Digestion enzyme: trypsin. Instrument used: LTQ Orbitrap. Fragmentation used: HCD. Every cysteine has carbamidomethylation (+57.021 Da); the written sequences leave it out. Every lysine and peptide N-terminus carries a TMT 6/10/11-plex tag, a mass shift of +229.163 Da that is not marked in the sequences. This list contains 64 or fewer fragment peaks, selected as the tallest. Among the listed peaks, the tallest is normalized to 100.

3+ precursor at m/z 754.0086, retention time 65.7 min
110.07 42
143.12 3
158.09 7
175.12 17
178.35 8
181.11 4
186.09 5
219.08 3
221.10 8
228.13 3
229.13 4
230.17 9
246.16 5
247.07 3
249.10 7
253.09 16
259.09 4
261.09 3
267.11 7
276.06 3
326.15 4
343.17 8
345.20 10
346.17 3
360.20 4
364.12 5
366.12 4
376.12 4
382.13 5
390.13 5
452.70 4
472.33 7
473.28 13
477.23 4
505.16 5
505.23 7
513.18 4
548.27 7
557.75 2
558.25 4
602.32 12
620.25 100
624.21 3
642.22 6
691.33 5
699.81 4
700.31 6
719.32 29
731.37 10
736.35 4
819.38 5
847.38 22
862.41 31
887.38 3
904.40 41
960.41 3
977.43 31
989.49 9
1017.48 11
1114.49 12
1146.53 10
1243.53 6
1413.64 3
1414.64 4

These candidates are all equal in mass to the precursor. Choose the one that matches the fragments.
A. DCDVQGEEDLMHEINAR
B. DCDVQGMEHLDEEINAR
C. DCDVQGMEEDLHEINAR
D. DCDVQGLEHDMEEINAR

Which one? D, DCDVQGLEHDMEEINAR.

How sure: 0.99
Matched peaks:
immonium H 110.07
y(1)-NH3 158.09
y(1) 175.12
QG internal 186.09
DM-CO internal 219.08
VQ internal 228.13
y(2)-NH3 229.13
intact tag 230.17
y(2) 246.16
DM internal 247.07
EH-H2O internal 249.10
HD internal 253.09
EE internal 259.09
ME internal 261.09
EH internal 267.11
CD internal 276.06
y(3)-NH3 343.17
b(1) 345.20
y(3) 360.20
EHD-H2O internal 364.12
DME internal 376.12
EHD internal 382.13
MEE internal 390.13
y(4) 473.28
a(2) 477.23
DMEE internal 505.16
b(2) 505.23
EHDM internal 513.18
y(9)++ 557.75
y(5) 602.32
b(3) 620.25
a(4) 691.33
b(10)++ 699.81
b(10)++ iso1 700.31
b(4) 719.32
y(6) 731.37
a(5) 819.38
b(5) 847.38
y(7) 862.41
b(6)-NH3 887.38
b(6) 904.40
y(8)-NH3 960.41
y(8) 977.43
a(7) 989.49
b(7) 1017.48
y(9) 1114.49
b(8) 1146.53
y(10) 1243.53
y(12) 1413.64
y(12) iso1 1414.64